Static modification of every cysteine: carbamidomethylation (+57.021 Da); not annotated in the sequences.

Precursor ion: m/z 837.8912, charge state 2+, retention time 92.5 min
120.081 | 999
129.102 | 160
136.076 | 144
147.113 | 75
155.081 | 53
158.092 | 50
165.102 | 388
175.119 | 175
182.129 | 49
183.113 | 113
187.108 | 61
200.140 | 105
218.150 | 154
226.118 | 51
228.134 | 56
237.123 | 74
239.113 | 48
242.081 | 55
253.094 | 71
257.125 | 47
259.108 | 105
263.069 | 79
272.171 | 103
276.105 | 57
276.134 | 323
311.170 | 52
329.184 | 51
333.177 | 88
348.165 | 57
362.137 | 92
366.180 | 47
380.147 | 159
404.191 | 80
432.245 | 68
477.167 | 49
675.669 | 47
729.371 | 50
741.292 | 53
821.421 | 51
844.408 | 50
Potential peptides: {"FQQVTYDVM(+15.99)DVDAK": "90%"}
PTMs: oxidation on M9
Calculated monoisotopic mass: 1673.7607 Da
Error: +4.3 ppm
Bond coverage: 6 of 13
Peaks accounted for:
120.08 → imm(F)
129.10 → y(1)-H2O
136.08 → imm(Y)
147.11 → y(1)
200.14 → y(2)-H2O
218.15 → y(2)
228.13 → internal QV
257.13 → internal QQ
259.11 → b(2)-NH3
263.07 → internal M(+15.99)D
276.13 → b(2)
311.17 → internal QVT-H2O
329.18 → internal QVT
333.18 → y(3)
362.14 → internal DVM(+15.99)
380.15 → internal TYD
404.19 → b(3)
432.25 → y(4)
477.17 → internal DVM(+15.99)D
844.41 → y(8)-CH4SO

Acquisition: Organism of origin: Chlamydomonas reinhardtii. Conditions of this sample: strain: M32; genotype: wild type; material: isolated cilia. Peptides were produced with trypsin as the protease. Fragmentation was carried out by HCD, with Q Exactive HF as the instrument.